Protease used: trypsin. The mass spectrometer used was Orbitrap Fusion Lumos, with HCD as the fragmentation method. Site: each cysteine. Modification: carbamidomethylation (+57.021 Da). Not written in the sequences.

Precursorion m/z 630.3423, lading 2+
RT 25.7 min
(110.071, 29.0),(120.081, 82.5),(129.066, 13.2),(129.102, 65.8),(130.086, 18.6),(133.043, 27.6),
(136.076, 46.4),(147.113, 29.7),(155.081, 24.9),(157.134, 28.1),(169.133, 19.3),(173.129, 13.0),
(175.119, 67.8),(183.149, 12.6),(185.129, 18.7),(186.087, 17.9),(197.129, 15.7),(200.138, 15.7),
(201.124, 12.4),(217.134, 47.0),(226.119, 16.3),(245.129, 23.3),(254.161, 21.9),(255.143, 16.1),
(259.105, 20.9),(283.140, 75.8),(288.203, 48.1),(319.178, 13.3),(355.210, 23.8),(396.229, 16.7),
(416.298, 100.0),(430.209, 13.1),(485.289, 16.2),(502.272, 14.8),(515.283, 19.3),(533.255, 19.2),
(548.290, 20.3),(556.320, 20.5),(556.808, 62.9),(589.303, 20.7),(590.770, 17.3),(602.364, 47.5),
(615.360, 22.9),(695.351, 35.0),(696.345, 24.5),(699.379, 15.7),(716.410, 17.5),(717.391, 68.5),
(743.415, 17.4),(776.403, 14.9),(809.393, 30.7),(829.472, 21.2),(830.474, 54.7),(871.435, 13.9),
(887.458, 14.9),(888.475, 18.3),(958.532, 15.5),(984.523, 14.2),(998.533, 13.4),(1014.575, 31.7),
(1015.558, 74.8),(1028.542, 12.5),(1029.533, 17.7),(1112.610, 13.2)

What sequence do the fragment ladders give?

The neutral mass is 1258.670 Da for the 2+ precursor at m/z 630.3423.

Here is the y series, read from the C-terminus and starting from water plus a proton (19.018):
y1 147.113: +128.095 = K
y3 416.298: +269.185 = maybe L/I + R; order not shown
y 602.364: +186.066 = maybe W, or A + D, or E + G; order not shown
y 717.391: +115.027 = tentatively D
y 830.474: +113.083 = L/I
y 958.532: +128.058 = Q
y 1015.558: +57.026 = G
y 1112.610: +97.052 = P
Last y -> MH+ (whole peptide): 147.07 = F

Reading the b ions from the N-terminus, with a proton (1.007) as the start:
b2 245.129: +244.122 = maybe F + P, or L/I + M; order not shown
b4 430.209: +185.080 = maybe A + N, or G + Q; order not shown

These singly charged ions give only part of the sequence: FPGQL(115.027 Da)(186.066 Da)(269.185 Da)K. Mass does not tell L from I, so L stands for either.

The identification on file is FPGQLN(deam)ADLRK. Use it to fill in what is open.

The gap of 115.027 is N(deam), calculated 115.027.
The gap of 186.066 is AD, calculated 186.064.
The gap of 269.185 is LR, calculated 269.185.
Whole peptide: calculated 1258.667 Da, measured 1258.670.

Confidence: secure
Peak labels: 416.298 = y3 | 120.081 = imm(F) | 283.140 = PGQ internal | 1015.558 = y9 | 717.391 = y6 | 129.102 = y1-18 | 556.808 = y10^2+ | 830.474 = y7 | 602.364 = y5 | 217.134 = a2 | 147.113 = y1 | 245.129 = b2 | 548.290 = b10-18^2+ | 130.086 = y1-17 | 699.379 = y6-18 | 958.532 = y8 | 998.533 = y9-17 | 1112.610 = y10 | 430.209 = b4